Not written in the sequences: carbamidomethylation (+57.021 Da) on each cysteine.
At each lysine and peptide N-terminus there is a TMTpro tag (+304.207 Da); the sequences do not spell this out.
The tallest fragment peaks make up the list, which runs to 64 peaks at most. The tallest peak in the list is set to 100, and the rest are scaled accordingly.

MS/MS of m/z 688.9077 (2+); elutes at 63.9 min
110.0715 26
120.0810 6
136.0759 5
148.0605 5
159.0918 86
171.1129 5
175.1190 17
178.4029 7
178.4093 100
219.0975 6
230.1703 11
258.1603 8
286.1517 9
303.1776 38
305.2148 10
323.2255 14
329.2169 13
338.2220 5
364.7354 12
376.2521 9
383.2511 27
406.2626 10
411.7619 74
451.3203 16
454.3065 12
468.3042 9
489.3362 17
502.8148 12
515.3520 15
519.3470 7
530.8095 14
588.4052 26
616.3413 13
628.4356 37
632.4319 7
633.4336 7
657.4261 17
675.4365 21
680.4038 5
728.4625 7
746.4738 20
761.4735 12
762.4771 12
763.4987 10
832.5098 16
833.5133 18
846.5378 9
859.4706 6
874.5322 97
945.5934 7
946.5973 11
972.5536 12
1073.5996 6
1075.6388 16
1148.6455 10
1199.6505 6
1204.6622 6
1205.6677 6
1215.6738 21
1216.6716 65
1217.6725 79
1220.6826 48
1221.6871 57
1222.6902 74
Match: TLLEALEQR
Confidence: high, 90%
Mods: only the fixed ones; Calculated mass: 1375.7996 Da; Backbone bonds with an ion: 8 of 8; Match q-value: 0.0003; Neutral mass: 1375.801 Da
Interpreted peaks: 303.18 is y(2), 175.12 is y(1), 832.51 is b(5), 616.34 is y(5), 761.47 is b(4), 305.21 is cleaved tag, 406.26 is b(1), 286.15 is y(2)-NH3, 519.35 is b(2), 945.59 is b(6), 632.43 is b(3)

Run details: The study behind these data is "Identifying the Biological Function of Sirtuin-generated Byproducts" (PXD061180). The sample was sourced from Homo sapiens. Experimental condition: strain: HCT116; material: cell lysate; extract: soluble fraction after 48-58 °C heat gradient; multiplexed treatments: water control, O-acetyl-ADP-ribose, ADP-ribose, nicotinamide, NAD, AMP (1 mM each). Enzyme used for proteolysis: trypsin. Mass spectrometer Orbitrap Fusion Lumos, fragmentation HCD.